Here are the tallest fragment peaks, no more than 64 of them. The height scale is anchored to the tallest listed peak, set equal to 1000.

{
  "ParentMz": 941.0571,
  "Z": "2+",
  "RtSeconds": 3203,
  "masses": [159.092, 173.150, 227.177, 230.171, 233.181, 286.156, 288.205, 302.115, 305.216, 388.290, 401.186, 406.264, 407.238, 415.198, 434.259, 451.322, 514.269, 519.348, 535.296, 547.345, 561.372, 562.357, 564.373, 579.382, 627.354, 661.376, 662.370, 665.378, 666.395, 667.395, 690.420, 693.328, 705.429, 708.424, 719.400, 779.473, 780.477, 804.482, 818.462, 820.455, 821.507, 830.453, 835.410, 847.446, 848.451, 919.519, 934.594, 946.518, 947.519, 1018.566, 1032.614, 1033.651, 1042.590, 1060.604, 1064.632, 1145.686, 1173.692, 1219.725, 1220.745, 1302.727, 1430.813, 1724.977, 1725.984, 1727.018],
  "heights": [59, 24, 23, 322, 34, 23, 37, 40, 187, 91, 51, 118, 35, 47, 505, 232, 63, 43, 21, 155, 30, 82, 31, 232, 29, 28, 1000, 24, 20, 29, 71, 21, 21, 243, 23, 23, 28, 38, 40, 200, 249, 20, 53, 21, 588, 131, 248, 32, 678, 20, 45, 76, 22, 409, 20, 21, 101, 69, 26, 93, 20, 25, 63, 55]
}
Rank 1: (tmtpro)-EIDWVLLEQK(tmtpro), very strong, 99%
Modifications: a TMTpro tag on the N-terminus and a TMTpro tag on K10; Theoretical neutral mass: 1880.0904 Da; Matched intensity: 81%; Cleavages seen: 9 of 9; From protein: Protein kinase C epsilon type (Prkce, P16054); Residues: 670-679; Observed mass: 1880.100 Da; Stretches of unproven order: none
Fragment ions:
mz,ion
159.092,imm W
227.177,internal LL
286.156,internal WV
302.115,internal DW
305.216,tag ion
401.186,internal DWV
406.264,a1
415.198,internal IDW
434.259,b1
451.322,y1
514.269,internal IDWV
519.348,a2
547.345,b2
561.372,y2-H2O
562.357,y2-NH3
579.382,y2
662.370,b3
690.420,y3-H2O
708.424,y3
804.482,y4-NH3
820.455,a4
821.507,y4
848.451,b4
919.519,a5
934.594,y5
947.519,b5
1032.614,a6
1042.590,b6-H2O
1060.604,b6
1145.686,a7
1173.692,b7
1302.727,b8

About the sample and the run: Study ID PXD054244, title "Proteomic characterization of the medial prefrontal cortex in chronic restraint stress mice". The sample under study is from Mus musculus. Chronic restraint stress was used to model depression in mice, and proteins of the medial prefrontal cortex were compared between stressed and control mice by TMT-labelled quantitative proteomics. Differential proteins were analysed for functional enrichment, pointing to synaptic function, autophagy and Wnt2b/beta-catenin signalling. Conditions of this sample: material: medial prefrontal cortex. Digestion: trypsin. Instrument of acquisition: Orbitrap Fusion Lumos.